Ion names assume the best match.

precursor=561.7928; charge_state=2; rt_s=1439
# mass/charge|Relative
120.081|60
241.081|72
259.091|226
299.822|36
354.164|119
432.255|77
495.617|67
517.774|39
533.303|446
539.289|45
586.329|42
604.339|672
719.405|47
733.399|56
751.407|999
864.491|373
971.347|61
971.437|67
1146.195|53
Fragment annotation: 432.255 = y_4, 533.303 = y_5 +T, 604.339 = y_6 +A, 751.407 = y_7 +F, 864.491 = y_8 +I, 259.091 = b_2 +EE, 586.329 = y_6-H2O, 733.399 = y_7-H2O, 241.081 = b_2-H2O, 354.164 = b_3-H2O, 120.081 = immonium F
Likeliest peptide: EEIFATAVSR, probability 0.99
PTMs: none
Molecular formula: C49H79N13O17
Theoretical neutral mass: 1121.5717 Da
Precursor mass error: -0.6 ppm
Source protein: Clathrin heavy chain (SS50377_14164, V6LQ88)
Species: Spironucleus salmonicida

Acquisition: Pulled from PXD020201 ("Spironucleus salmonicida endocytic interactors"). Sample species: Spironucleus salmonicida. Sample conditions: extract: native anti-HA co-immunoprecipitation eluate. The proteins underwent trypsin digestion. Spectrometer: Orbitrap Fusion Lumos.